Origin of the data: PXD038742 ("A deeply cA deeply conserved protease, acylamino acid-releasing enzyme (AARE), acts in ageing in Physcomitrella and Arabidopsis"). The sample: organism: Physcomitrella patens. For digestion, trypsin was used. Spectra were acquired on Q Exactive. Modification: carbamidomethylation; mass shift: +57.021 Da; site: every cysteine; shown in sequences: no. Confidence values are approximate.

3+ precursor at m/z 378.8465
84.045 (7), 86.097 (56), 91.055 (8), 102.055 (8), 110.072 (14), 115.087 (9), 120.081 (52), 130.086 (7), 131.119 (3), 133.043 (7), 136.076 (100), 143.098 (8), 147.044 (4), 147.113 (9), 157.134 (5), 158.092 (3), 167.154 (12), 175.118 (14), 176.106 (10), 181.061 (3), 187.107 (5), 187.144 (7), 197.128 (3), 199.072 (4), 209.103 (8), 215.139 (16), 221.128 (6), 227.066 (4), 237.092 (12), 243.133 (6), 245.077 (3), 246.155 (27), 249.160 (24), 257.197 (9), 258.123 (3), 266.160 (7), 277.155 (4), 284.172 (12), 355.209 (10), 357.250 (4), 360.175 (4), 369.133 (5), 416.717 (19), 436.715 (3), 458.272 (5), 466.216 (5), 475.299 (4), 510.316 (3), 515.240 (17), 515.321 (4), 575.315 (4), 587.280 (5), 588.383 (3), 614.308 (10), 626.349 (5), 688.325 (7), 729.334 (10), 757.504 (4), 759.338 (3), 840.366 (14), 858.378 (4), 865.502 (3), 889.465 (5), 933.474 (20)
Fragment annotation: E-H2O immonium = 84.045, L/I immonium = 86.097, E immonium = 102.055, H immonium = 110.072, y1-NH3 = 130.086, C(cam) immonium = 133.043, Y immonium = 136.076, y1 = 147.113, int AH = 209.103, int LE-CO = 215.139, int ED-H2O = 227.066, int LE = 243.133, int ED = 245.077, a2 = 249.160, y4++ = 258.123, y2-H2O = 266.160, b2 = 277.155, y2 = 284.172, y3 = 355.209, int CAH = 369.133, y4 = 515.240, y5 = 614.308, y6 = 729.334, y7-H2O = 840.366, y7 = 858.378
Suggested sequence: YLEDVCAHK (0.99)
PTMs: only the fixed ones; Mass error: +0.1 ppm; Explained intensity: 54%; Cleavages seen: 7 of 8; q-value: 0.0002; Neutral mass: 1133.518 Da